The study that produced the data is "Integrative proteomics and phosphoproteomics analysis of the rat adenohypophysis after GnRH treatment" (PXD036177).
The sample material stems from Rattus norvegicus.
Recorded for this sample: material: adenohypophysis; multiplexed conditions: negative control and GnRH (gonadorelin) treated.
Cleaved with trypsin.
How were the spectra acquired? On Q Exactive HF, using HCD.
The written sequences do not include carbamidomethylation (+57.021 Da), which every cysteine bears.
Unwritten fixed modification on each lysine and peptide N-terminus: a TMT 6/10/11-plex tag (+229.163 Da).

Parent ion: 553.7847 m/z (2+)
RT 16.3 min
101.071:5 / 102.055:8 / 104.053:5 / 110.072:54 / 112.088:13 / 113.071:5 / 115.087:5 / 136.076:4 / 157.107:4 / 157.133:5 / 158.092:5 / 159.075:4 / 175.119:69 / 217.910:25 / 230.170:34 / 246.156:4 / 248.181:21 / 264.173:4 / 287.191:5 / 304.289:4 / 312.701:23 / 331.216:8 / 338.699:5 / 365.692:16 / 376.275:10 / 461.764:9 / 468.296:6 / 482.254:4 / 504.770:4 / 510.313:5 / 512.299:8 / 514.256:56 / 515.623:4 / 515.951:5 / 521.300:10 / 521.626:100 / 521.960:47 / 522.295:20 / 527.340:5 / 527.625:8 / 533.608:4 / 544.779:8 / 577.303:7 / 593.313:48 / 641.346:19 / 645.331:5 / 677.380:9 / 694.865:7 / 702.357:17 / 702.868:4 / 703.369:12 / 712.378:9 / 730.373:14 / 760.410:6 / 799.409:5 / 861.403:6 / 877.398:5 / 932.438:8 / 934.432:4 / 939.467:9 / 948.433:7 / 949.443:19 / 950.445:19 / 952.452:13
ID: TFDHMAR (prob. 0.90)
PTMs: only the fixed ones; Calculated monoisotopic mass: 1105.5542 Da; Precursor mass error: +0.6 ppm; Cleavages seen: 5 of 6; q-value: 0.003
What each peak is:
101.071:5 ? / 102.055:8 ? / 104.053:5 immonium M / 110.072:54 immonium H / 112.088:13 immonium R-NH3 / 113.071:5 ? / 115.087:5 ? / 136.076:4 ? / 157.107:4 y1-H2O+ / 157.133:5 ? / 158.092:5 y1-NH3+ / 159.075:4 ? / 175.119:69 y1+ / 217.910:25 ? / 230.170:34 whole tag / 246.156:4 y2+ / 248.181:21 ? / 264.173:4 ? / 287.191:5 ? / 304.289:4 ? / 312.701:23 ? / 331.216:8 b1+ / 338.699:5 ? / 365.692:16 b4++ / 376.275:10 ? / 461.764:9 ? / 468.296:6 ? / 482.254:4 ? / 504.770:4 ? / 510.313:5 ? / 512.299:8 ? / 514.256:56 y4+ / 515.623:4 ? / 515.951:5 ? / 521.300:10 ? / 521.626:100 ? / 521.960:47 ? / 522.295:20 ? / 527.340:5 ? / 527.625:8 ? / 533.608:4 ? / 544.779:8 precursor-H2O++ / 577.303:7 ? / 593.313:48 b3+ / 641.346:19 ? / 645.331:5 ? / 677.380:9 ? / 694.865:7 ? / 702.357:17 ? / 702.868:4 ? / 703.369:12 ? / 712.378:9 ? / 730.373:14 b4+ / 760.410:6 ? / 799.409:5 ? / 861.403:6 b5+ / 877.398:5 ? / 932.438:8 b6+ / 934.432:4 ? / 939.467:9 ? / 948.433:7 ? / 949.443:19 ? / 950.445:19 ? / 952.452:13 ?